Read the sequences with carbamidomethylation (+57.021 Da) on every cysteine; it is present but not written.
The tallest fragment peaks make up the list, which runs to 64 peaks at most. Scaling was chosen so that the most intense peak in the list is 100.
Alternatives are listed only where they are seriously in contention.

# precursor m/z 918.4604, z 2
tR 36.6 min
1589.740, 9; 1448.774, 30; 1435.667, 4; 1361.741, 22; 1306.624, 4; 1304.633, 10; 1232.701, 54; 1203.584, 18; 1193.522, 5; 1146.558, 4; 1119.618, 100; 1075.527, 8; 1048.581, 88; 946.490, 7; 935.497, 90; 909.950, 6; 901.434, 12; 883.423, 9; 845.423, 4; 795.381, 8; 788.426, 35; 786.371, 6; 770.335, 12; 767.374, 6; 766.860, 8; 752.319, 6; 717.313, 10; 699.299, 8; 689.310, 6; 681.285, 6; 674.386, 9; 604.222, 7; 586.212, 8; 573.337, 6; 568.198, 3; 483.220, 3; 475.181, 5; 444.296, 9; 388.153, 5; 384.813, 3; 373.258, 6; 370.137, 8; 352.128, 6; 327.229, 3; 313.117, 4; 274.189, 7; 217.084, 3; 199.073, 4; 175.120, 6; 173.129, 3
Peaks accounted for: 175.120 -> y1; 199.073 -> internal SE-H2O; 217.084 -> internal SE; 274.189 -> y2; 370.137 -> b5-H2O; 373.258 -> y3; 388.153 -> b5; 444.296 -> y4; 475.181 -> b6; 573.337 -> y5; 586.212 -> b7-H2O; 604.222 -> b7; 674.386 -> y6; 689.310 -> a8; 699.299 -> b8-H2O; 717.313 -> b8; 770.335 -> b9-H2O; 788.426 -> y7; 883.423 -> b10-H2O; 901.434 -> b10; 909.950 -> prec-NH3^2+; 935.497 -> y8; 1048.581 -> y9; 1119.618 -> y10; 1232.701 -> y11; 1361.741 -> y12; 1448.774 -> y13
Candidates:
1) GGGSESELALFNTEAVVR, probability 99%
PTMs: none | Molecular formula: C78H126N22O29 | Theoretical neutral mass: 1834.9061 Da | Error: +0.1 ppm | Backbone bonds with an ion: 13 of 17 | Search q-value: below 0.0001 | Measured neutral mass: 1834.906 Da | Order taken from the database: G1-E5

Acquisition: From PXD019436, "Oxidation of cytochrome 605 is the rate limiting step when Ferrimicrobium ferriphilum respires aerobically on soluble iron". Origin (species): Ferrimicrobium acidiphilum DSM 19497. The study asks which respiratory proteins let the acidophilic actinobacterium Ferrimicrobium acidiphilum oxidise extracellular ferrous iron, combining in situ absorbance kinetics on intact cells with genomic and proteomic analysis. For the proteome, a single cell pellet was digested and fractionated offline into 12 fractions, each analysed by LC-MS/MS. Sample conditions: strain: DSM 19497; material: cells. Peptides were generated by digestion with trypsin. Fragmentation was carried out by HCD, with Orbitrap Fusion as the instrument.